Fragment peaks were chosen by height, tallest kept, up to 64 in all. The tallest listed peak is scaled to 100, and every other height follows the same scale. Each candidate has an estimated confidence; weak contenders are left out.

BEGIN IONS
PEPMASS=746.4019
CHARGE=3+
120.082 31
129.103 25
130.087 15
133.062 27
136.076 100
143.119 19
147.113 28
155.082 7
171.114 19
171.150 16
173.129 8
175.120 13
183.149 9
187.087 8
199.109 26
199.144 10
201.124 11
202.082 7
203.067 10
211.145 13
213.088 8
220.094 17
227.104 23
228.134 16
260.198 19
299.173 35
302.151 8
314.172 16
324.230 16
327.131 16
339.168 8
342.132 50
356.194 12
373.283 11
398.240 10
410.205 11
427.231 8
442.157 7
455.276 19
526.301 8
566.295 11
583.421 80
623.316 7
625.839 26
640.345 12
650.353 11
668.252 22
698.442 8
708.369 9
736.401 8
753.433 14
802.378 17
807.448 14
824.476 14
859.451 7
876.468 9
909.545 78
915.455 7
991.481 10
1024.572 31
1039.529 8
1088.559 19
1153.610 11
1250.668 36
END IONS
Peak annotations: 129.103 is y1-H2O, 130.087 is y1-NH3, 136.076 is Y immonium, 143.119 is a2, 147.113 is y1, 171.114 is b2, 183.149 is internal-PL-CO, 199.109 is internal-PE-CO, 211.145 is internal-PL, 213.088 is internal-DP, 227.104 is internal-PE, 228.134 is internal-VQ, 260.198 is y2, 299.173 is b3, 324.230 is internal-PLL, 327.131 is internal-DPN, 342.132 is internal-PED, 356.194 is internal-QVQ, 373.283 is y3, 398.240 is b4, 427.231 is internal-QNLA, 442.157 is internal-DPND, 455.276 is y8^2, 526.301 is b5, 583.421 is y5, 623.316 is b6-NH3, 625.839 is y11^2, 640.345 is b6, 650.353 is internal-PNDPLL, 668.252 is internal-PEDPND, 698.442 is y6, 736.401 is b7-NH3, 753.433 is b7, 909.545 is y8, 1024.572 is y9, 1153.610 is y10, 1250.668 is y11
Match: AVQVQNLAYPEDPNDPLLLK
Confidence in the match: 0.99
Share of listed intensity explained: 72% | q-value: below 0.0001 | Measured neutral mass: 2236.184 Da

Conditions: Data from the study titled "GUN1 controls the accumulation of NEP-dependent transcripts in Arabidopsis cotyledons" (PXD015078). The sample comes from Arabidopsis thaliana. Experimental condition: strain: Col-0; genotype: wild type; material: seedlings (cotyledons); treatment: none (no lincomycin); time: 6 days after sowing; extract: soluble protein fraction. Protein digestion was performed with trypsin. Spectrometer: Q Exactive.